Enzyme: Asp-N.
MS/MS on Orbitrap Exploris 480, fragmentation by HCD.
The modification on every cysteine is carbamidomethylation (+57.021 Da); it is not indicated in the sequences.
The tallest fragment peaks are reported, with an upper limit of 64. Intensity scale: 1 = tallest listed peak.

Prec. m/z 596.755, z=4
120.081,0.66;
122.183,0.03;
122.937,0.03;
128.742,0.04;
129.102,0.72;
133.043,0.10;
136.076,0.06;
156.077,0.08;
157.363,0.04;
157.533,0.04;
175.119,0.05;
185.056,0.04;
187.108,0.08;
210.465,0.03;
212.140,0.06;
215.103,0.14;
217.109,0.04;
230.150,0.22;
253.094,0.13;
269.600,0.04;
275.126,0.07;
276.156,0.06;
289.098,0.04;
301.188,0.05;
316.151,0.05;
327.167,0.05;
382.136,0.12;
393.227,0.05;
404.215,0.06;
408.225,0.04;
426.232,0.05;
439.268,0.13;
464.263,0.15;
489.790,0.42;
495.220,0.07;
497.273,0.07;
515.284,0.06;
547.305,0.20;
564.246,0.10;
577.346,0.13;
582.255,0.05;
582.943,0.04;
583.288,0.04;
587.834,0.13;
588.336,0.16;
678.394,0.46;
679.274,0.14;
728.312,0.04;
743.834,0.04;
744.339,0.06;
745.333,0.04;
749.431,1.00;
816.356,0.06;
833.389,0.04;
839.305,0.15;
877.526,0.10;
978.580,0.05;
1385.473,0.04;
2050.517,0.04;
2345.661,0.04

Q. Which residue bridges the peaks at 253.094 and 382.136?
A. That is a gap of 129.042, so it matches glutamate (E) (residue mass 129.043).

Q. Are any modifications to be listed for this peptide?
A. No modification to report.

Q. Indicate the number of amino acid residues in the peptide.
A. Residue count: 20.

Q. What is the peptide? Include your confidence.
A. DHEISYAKYGSFFCDCGAKE
Probability correct: 99%

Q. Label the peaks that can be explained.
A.
120.081 → immonium F
133.043 → immonium C(cam)
136.076 → immonium Y
253.094 → b2
276.156 → y2
289.098 → int. CGA
382.136 → b3
404.215 → y4
495.220 → b4
564.246 → y5
582.255 → b5
679.274 → y6
816.356 → b7
839.305 → y7

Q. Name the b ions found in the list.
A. b2, b3, b4, b5 and b7.

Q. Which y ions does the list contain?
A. y2, y4, y5, y6 and y7.

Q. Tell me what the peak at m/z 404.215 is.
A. The peak at m/z 404.215 is y4: the last 4 residues (GAKE), charge 1+.